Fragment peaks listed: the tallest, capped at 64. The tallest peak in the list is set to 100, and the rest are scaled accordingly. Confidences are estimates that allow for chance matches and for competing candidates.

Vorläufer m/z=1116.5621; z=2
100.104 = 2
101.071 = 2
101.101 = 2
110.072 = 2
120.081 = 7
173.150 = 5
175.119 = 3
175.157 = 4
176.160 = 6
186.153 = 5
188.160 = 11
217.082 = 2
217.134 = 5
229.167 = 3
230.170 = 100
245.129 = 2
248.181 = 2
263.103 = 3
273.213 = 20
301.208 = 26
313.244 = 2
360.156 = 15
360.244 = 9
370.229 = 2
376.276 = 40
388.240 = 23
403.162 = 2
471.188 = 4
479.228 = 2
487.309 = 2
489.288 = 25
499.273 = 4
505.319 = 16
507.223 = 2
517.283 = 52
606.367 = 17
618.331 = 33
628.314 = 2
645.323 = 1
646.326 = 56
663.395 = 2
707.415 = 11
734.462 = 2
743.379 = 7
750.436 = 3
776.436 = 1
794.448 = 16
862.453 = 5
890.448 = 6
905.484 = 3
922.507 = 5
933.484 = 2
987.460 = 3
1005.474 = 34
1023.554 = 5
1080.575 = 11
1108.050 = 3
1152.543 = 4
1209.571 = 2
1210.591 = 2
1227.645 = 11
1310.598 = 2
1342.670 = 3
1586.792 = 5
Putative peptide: (tmt)-ASEEPFDFGTQSTTEK(tmt)
P(correct): 99%
Other contenders: n/a
Mods: a TMT 6/10/11-plex tag on the N-terminus and a TMT 6/10/11-plex tag on K16; Calculated mass: 2231.1000 Da; Precursor error: +4.3 ppm; Share of listed intensity explained: 90%; From protein: Atypical kinase COQ8A, mitochondrial (Coq8a, Q60936); Position in protein: 568-583; Protein's organism: Mus musculus; Peptide ends: one end was not made by the enzyme; Order not fixed by the main ion series: none
Ions assigned:
immonium Q: 101.071
immonium F: 120.081
internal-SE: 217.082
internal-PF-CO: 217.134
intact tag: 230.170
internal-PF: 245.129
internal-FD: 263.103
a1: 273.213
b1: 301.208
internal-PFD: 360.156
a2: 360.244
b2-H2O: 370.229
y1: 376.276
b2: 388.240
y2-H2O: 487.309
a3: 489.288
b3-H2O: 499.273
y2: 505.319
internal-PFDF: 507.223
b3: 517.283
y3: 606.367
a4: 618.331
b4-H2O: 628.314
b4: 646.326
y4: 707.415
b5: 743.379
y5-H2O: 776.436
y5: 794.448
a6: 862.453
b6: 890.448
y6-NH3: 905.484
y6: 922.507
b7-H2O: 987.460
b7: 1005.474
y7: 1023.554
y8: 1080.575
p-NH3²⁺: 1108.050
b8: 1152.543
b9: 1209.571
y9: 1227.645
y10: 1342.670
y12: 1586.792

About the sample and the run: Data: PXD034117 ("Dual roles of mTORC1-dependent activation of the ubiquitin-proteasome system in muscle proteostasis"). Derived from Mus musculus. Sample details: material: skeletal muscle. The digesting enzyme was trypsin. Mass spectrometer: Q Exactive HF.